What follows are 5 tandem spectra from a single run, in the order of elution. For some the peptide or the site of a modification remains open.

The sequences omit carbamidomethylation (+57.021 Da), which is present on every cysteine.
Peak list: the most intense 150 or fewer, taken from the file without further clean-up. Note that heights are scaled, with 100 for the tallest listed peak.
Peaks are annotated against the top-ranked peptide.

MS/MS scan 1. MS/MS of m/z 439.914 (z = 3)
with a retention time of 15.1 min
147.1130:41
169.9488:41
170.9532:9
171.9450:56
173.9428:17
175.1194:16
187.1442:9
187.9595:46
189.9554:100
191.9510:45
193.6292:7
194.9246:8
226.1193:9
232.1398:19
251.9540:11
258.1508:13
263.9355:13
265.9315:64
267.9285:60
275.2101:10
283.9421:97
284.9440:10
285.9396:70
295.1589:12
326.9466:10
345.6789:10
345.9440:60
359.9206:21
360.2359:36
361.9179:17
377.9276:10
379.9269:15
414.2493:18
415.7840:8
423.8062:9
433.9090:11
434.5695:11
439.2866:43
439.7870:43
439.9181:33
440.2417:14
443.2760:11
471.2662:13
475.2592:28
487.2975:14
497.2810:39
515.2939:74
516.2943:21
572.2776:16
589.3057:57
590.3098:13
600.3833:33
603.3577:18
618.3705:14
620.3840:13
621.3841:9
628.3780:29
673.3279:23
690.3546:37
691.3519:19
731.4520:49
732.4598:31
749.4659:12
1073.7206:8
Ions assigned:
y1+ +R	175.1194
y2+ +G	232.1398
y3+ +K	360.2359
y4+ +D	475.2592
y5+ +N	589.3057
y5++	295.1589
y6+ +T	690.3546
y6++	345.6789
b4+	414.2493
b5+ +T	515.2939
b5++	258.1508
b6+ +I	628.3780
y5-NH3+	572.2776
y6-NH3+	673.3279
b5-H2O+	497.2810
a5+	487.2975
a6+	600.3833
prec-H2O+++	433.9090
b5+ isotope	516.2943
y5+ isotope	590.3098
y6+ isotope	691.3519
Proposed peptide: SRGITITNDKGR, 99%
Molecular formula: C53H96N20O19
Theoretical neutral mass: 1316.7161 Da
Matched intensity: 31%
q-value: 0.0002

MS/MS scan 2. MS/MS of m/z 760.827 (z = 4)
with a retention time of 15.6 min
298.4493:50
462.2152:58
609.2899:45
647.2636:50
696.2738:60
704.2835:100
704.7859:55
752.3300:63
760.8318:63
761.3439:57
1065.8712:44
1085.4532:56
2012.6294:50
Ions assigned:
y4+	462.2152
b11++	647.2636
b12++ +N	704.2835
b12++ isotope	704.7859
Proposed peptide: NKNDNHNNNNNNISSSSSSSSNTFGEEK, 60%

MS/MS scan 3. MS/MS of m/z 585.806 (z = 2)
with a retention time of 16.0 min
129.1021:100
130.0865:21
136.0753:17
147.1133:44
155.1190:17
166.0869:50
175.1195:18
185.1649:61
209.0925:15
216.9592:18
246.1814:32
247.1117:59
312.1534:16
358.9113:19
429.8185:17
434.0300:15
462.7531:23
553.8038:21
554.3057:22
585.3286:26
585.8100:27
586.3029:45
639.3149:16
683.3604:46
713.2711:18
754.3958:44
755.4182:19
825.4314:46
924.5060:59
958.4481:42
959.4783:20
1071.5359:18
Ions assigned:
y1+ +R	175.1195
y6+	683.3604
y7+ +A	754.3958
y8+ +A	825.4314
y9+ +V	924.5060
y9++	462.7531
y10+ +M[Oxidation]	1071.5359
b2+ +VM[Oxidation]	247.1117
prec-CH4SO++	553.8038
prec++	585.8100
prec-CH4SO++ isotope	554.3057
Proposed peptide: VM[Oxidation]VAAHGNSLR, 99%
Molecular formula: C48H83N17O15S
Theoretical neutral mass: 1169.5975 Da
Matched intensity: 38%
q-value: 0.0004

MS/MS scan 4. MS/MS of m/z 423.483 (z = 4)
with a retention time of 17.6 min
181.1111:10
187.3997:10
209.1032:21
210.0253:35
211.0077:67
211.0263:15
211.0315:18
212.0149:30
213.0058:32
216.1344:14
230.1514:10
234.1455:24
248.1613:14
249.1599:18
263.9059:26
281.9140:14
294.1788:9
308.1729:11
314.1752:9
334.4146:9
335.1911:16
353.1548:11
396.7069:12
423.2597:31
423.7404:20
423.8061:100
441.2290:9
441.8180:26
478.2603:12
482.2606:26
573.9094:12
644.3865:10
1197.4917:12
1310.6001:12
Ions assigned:
y2+ +SK	234.1455
y3+ +T	335.1911
y4+ +F	482.2606
b2+ +HA	209.1032
b3+ +V	308.1729
b9++	441.2290
y2-H2O+	216.1344
b8-H2O++	396.7069
a2+	181.1111
Proposed peptide: HAVSEGTKAVTKFTSK, 90%
Molecular formula: C74H123N21O24
Theoretical neutral mass: 1689.9050 Da
Matched intensity: 20%
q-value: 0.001

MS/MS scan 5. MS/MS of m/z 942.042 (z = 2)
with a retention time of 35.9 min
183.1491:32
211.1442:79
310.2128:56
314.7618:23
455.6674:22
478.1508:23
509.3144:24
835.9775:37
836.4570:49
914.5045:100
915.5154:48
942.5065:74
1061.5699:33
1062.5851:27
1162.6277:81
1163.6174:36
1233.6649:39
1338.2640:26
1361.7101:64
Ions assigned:
y8+	914.5045
y9+ +F	1061.5699
y10+ +T	1162.6277
y11+ +A	1233.6649
y12+ +Q	1361.7101
y15++ +PLV	835.9775
b3+ +LVP	310.2128
internal PL-CO	183.1491
internal PL	211.1442
y8+ isotope	915.5154
Proposed peptide: LVPLVQATFPENAVTKR, 90%
Molecular formula: C86H143N23O24
Theoretical neutral mass: 1882.0676 Da
Matched intensity: 65%
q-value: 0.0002

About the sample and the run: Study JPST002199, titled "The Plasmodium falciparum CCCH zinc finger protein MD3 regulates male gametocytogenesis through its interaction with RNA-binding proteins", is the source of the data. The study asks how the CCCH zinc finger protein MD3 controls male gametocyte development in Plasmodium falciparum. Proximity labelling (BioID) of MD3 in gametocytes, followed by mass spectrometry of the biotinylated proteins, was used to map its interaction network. Experimental condition: organism: Plasmodium falciparum. Protease used: trypsin. Fragmentation | HCD.